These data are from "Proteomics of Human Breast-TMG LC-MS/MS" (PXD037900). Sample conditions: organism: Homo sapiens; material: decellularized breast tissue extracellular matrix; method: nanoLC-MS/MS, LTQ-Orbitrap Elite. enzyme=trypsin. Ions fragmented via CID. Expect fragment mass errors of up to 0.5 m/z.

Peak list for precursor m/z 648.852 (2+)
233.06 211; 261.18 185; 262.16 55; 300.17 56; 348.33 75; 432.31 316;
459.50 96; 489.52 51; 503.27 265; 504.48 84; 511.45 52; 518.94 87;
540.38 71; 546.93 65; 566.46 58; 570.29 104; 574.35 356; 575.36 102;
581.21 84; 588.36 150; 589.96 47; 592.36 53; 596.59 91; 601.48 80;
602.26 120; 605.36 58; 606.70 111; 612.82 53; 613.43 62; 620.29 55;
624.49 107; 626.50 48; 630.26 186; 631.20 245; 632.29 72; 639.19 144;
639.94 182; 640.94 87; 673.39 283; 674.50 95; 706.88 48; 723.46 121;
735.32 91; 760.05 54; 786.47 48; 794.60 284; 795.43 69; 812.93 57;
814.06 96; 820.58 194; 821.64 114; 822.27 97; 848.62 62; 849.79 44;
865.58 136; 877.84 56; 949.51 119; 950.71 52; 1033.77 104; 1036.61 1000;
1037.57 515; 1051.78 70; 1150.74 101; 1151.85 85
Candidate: FISEFVAAWVK [0.99]
Modified residues: none; Elemental formula: C65H93N13O15; Monoisotopic mass: 1295.6914 Da; Bonds covered: 9 of 10; Precursor neutral mass: 1295.689 Da; Order not shown by the fragments: F1-I2
Matched peaks:
y9: 1036.61
y9 isotope: 1037.57
y5: 574.35
y3: 432.31
b7: 794.60
y6: 673.39
y4: 503.27
a2: 233.06
y7: 820.58
b2: 261.18
prec-H2O^2+: 639.94
b8: 865.58
b6: 723.46
y8: 949.51
y7 isotope: 821.64
b5: 624.49
y5 isotope: 575.36
b10: 1150.74
y6 isotope: 674.50
y9^2+: 518.94
b10 isotope: 1151.85
b3: 348.33
b9: 1051.78
b7 isotope: 795.43
y8 isotope: 950.71